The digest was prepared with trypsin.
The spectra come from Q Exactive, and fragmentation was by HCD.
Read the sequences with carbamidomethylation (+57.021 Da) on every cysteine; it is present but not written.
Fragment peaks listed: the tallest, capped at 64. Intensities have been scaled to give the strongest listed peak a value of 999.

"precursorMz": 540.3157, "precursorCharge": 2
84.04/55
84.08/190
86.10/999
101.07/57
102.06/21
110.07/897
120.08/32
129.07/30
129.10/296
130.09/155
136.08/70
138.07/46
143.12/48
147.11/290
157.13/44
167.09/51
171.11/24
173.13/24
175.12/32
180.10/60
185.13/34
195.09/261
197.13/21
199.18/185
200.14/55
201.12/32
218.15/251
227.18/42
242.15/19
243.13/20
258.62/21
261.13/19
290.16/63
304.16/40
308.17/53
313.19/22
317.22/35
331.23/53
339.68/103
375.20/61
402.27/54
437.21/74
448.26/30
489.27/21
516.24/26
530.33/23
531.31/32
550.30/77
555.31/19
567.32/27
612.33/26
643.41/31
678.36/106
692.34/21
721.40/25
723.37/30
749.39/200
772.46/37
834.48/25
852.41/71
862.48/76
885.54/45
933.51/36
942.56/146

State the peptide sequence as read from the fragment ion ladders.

The 2+ precursor ion, m/z 540.3157, has neutral mass 1078.617 Da.

The y ions, taken from the C-terminus, build up from water plus a proton (19.018):
y1 147.11: +128.09 = K
y2 218.15: +71.04 = A
y3 331.23: +113.08 = L/I
y4 402.27: +71.04 = A
y5 530.33: +128.06 = Q
y6 643.41: +113.08 = L/I
y7 772.46: +129.05 = E
y8 885.54: +113.08 = L/I
y9 942.56: +57.02 = G
Whole peptide (MH+) minus the last y ion: 137.06 = H

With a proton (1.007) as the starting point, the b ladder from the N-terminus reads:
b2 195.09: +194.08 = a gap that could be G + H
b3 308.17: +113.08 = L/I
b4 437.21: +129.04 = E
b5 550.30: +113.09 = L/I
b6 678.36: +128.06 = Q
b7 749.39: +71.03 = A
b8 862.48: +113.09 = L/I
b9 933.51: +71.03 = A
(MH+ - H2O) less the final b ion: 128.10 = K

The peptide in the match is HGLELQALAK, at 1078.613 Da by calculation. The masses do not tell L from I, so that choice is not read from the ladders.

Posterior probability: 0.99
Ion assignments: 84.04 E-H2O immonium, 84.08 K-NH3 immonium, 86.10 L/I immonium, 101.07 Q immonium, 102.06 E immonium, 110.07 H immonium, 129.10 y1-H2O+, 130.09 y1-NH3+, 143.12 GL-CO internal, 147.11 y1+, 157.13 AL-CO internal, 167.09 a2+, 171.11 GL internal, 185.13 AL internal, 195.09 b2+, 200.14 y2-H2O+, 201.12 y2-NH3+, 218.15 y2+, 242.15 LQ internal, 243.13 LE internal, 290.16 b3-H2O+, 308.17 b3+, 313.19 LQA internal, 331.23 y3+, 339.68 b6++, 375.20 b7++, 402.27 y4+, 437.21 b4+, 530.33 y5+, 531.31 prec-H2O++, 550.30 b5+, 643.41 y6+, 678.36 b6+, 721.40 a7+, 749.39 b7+, 772.46 y7+, 834.48 a8+, 862.48 b8+, 885.54 y8+, 933.51 b9+, 942.56 y9+